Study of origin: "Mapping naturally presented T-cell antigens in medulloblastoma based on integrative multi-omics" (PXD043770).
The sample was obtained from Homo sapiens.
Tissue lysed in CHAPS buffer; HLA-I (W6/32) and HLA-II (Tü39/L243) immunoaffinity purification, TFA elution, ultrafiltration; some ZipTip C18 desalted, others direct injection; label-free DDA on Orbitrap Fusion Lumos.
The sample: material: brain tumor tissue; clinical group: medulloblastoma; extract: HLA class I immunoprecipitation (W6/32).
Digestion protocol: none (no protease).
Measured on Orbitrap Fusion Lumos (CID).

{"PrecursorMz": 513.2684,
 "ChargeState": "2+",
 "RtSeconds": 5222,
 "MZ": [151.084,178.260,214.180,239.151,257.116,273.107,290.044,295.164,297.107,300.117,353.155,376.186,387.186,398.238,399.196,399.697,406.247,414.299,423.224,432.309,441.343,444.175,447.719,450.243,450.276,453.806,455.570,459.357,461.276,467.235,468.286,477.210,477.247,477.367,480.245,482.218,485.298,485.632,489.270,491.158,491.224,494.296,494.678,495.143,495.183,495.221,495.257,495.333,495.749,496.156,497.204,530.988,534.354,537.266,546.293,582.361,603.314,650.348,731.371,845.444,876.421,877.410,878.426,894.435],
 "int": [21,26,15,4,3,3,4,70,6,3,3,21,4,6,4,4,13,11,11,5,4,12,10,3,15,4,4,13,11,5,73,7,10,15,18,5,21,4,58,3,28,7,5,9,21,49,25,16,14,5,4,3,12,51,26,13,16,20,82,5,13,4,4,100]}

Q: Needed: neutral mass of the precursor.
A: 1024.522 Da, i.e. (m/z − 1.00728) × 2.

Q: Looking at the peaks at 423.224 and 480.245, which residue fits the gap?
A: The interval measures 57.021 and matches glycine (G), residue mass 57.021.

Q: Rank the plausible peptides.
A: LFDLGGQYL (very strong)

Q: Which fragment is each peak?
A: y(2)+ (295.164), y(3)+ (423.224), y(4)+ (480.245), y(5)+ (537.266), y(6)+ (650.348), b(3)+ (376.186), b(4)+ (489.270), b(5)+ (546.293), b(6)+ (603.314), b(7)+ (731.371), b(8)+ (894.435), b(8)-H2O+ (876.421), b(8)-NH3+ (877.410), a(4)+ (461.276)

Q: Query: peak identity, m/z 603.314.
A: The peak at m/z 603.314 is assigned to b(6)+, which represents the first 6 residues (LFDLGG), charge 1+.

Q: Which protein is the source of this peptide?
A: Poly(U)-binding-splicing factor PUF60 (PUF60, Q9UHX1), residues 289 to 297.